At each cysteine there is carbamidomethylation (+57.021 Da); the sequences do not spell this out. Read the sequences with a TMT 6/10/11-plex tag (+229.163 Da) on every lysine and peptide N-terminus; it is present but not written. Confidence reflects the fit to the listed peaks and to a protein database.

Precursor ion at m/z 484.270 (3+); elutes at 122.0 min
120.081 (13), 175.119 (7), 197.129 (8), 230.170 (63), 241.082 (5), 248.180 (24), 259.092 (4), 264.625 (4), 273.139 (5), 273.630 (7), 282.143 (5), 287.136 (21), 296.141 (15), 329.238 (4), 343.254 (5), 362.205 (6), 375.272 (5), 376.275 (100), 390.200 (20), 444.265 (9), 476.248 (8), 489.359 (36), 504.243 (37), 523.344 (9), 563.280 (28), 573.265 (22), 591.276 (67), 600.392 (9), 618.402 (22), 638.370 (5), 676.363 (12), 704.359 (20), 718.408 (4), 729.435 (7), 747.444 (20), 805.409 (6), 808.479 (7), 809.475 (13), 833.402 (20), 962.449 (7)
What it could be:
1. CNSLEEIK [0.99]
Chemical formula: C56[13C]8H109N13[15N]2O20S | Cleavages seen: 7 of 7 | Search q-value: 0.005 | Protein: Spectrin alpha chain, non-erythrocytic 1 (SPTAN1, Q13813) | Residues: 2120-2127 | Taxon: Homo sapiens | Residues the ladder does not order: none
Matched peaks:
120.081 13 unknown
175.119 7 unknown
197.129 8 unknown
230.170 63 intact tag
241.082 5 int(EE-H2O)
248.180 24 unknown
259.092 4 int(EE)
264.625 4 unknown
273.139 5 unknown
273.630 7 unknown
282.143 5 unknown
287.136 21 unknown
296.141 15 unknown
329.238 4 unknown
343.254 5 unknown
362.205 6 a1
375.272 5 unknown
376.275 100 y1
390.200 20 b1
444.265 9 unknown
476.248 8 a2
489.359 36 y2
504.243 37 b2
523.344 9 unknown
563.280 28 a3
573.265 22 b3-H2O
591.276 67 b3
600.392 9 y3-H2O
618.402 22 y3
638.370 5 unknown
676.363 12 a4
704.359 20 b4
718.408 4 unknown
729.435 7 y4-H2O
747.444 20 y4
805.409 6 a5
808.479 7 unknown
809.475 13 unknown
833.402 20 b5
962.449 7 b6

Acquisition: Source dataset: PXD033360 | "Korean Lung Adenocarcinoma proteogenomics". The specimen is from Homo sapiens. Experimental condition: material: lung tissue; clinical group: never-smoker lung adenocarcinoma without EGFR or ALK alteration; extract: tryptic peptides, high-pH reversed-phase fraction, global proteome; fraction: 7. Peptides were produced with trypsin as the protease. For these measurements the instrument was Q Exactive and fragmentation was done by HCD.